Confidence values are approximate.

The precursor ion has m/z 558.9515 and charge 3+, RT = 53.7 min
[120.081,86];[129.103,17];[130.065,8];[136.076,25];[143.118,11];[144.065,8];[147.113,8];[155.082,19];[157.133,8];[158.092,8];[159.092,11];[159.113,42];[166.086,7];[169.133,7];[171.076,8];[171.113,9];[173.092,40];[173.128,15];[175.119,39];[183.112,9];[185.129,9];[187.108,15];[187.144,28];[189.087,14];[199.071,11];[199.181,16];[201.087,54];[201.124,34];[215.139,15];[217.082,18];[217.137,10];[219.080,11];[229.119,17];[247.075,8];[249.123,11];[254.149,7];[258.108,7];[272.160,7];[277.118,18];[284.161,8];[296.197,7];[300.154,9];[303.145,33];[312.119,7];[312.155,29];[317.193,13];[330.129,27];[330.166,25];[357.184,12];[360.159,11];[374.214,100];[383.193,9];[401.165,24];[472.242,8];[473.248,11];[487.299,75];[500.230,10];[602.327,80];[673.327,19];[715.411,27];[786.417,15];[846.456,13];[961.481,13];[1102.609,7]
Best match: AEEAVTLDMLDLGAAR
ID confidence: 99%
Competing matches: none
Molecular formula: C70H119N19O26S; Mass error: +1.9 ppm; Matched intensity: 61%; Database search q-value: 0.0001; From protein: ATP synthase F(1) complex subunit delta, mitochondrial (Atp5f1d, Q9D3D9); Residues: 116-131; Residues whose order the peaks leave open: A1-E2, T6-L7
Ions assigned: y4+ at 374.214 | y6+ at 602.327 | y5+ at 487.299 | b2+ at 201.087 | a2+ at 173.092 | y1+ at 175.119 | int(VT) at 201.124 | int(TLD-H2O) at 312.155 | int(TL-CO) at 187.144 | b3+ at 330.129 | y7+ at 715.411 | int(TLD) at 330.166 | b4+ at 401.165 | int(LD) at 229.119 | int(VT-CO) at 173.128 | int(TL) at 215.139 | y9+ at 961.481 | y8+ at 846.456 | y3+ at 317.193 | int(DM-CO) at 219.080 | int(AV-CO) at 143.118 | int(LDM) at 360.159 | b5+ at 500.230 | int(AV) at 171.113 | int(VT-H2O) at 183.112 | int(EAV) at 300.154 | int(DM) at 247.075 | y9-H2O++ at 472.242 | y1-NH3+ at 158.092 | b3-H2O+ at 312.119 | int(AVT) at 272.160 | int(AVT-H2O) at 254.149

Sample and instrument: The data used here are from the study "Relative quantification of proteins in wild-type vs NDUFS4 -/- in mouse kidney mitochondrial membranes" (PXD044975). The origin of the sample is Mus musculus. Digestion was done with trypsin. Precursors were fragmented using HCD; instrument: Q Exactive HF.